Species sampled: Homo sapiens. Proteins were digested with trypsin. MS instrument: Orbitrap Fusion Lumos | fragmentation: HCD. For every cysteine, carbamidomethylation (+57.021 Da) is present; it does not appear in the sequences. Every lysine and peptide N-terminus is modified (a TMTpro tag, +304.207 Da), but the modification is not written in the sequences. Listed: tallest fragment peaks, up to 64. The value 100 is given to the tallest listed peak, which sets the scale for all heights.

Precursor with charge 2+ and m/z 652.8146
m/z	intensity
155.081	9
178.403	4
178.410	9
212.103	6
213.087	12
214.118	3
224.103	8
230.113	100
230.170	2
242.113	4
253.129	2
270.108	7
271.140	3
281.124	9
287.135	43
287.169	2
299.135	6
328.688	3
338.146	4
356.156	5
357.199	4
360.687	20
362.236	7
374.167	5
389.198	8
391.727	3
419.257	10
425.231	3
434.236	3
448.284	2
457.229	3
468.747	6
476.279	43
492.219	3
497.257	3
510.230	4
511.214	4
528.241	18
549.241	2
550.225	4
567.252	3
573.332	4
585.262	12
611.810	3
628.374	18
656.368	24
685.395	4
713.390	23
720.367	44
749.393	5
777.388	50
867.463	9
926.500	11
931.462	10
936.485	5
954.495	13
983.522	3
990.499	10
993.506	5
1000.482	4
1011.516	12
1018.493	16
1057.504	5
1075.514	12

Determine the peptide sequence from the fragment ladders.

The 2+ precursor at m/z 652.8146 corresponds to a neutral mass of 1303.615 Da.

Take water plus a proton (19.018) as the start and read the y series from the C-terminus:
y2 230.113: +211.095 = a gap that could be N + P
y3 287.135: +57.022 = G
y4 374.167: +87.032 = S
y6 528.241: +154.074 = a gap that could be G + P
y7 585.262: +57.021 = G
Mass difference, last y ion to MH+: 719.36 = a gap (residues unknown)

Starting from a proton (1.007), the b series reads from the N-terminus:
b1 362.236: +361.229 = G with the terminal +304.21
b2 419.257: +57.021 = G
b3 476.279: +57.022 = G
b4 573.332: +97.053 = P
b5 720.367: +147.035 = M(+15.99)
b6 777.388: +57.021 = G
b8 931.462: +154.074 = a gap that could be G + P
b9 1018.493: +87.031 = S
b10 1075.514: +57.021 = G
The last b ion falls 211.10 short of MH+ minus water, which corresponds to a gap that could be N + P

Reading, N- to C-terminus: GGGPM(+15.99)G{154.074}SG{211.095} (unresolved stretches are given as masses).

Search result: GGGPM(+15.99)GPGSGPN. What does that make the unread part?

154.074: PG, 154.074 by calculation
211.095: PN, 211.096 by calculation
Its calculated mass is 1303.615 Da, and the precursor gives 1303.615.

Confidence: 99%
Assignments:
230.113 y2
287.135 y3
374.167 y4
528.241 y6
585.262 y7
362.236 b1
419.257 b2
476.279 b3
573.332 b4
720.367 b5
777.388 b6
931.462 b8
1018.493 b9
1075.514 b10
212.103 y2-H2O
213.087 y2-NH3
270.108 y3-NH3
356.156 y4-H2O
510.230 y6-H2O
511.214 y6-NH3
567.252 y7-H2O
656.368 b5-CH4SO
713.390 b6-CH4SO
867.463 b8-CH4SO
954.495 b9-CH4SO
1000.482 b9-H2O
1011.516 b10-CH4SO
1057.504 b10-H2O
448.284 a3
749.393 a6
990.499 a9
155.081 int GP
224.103 int PGS-H2O
242.113 int PGS
299.135 int GPGS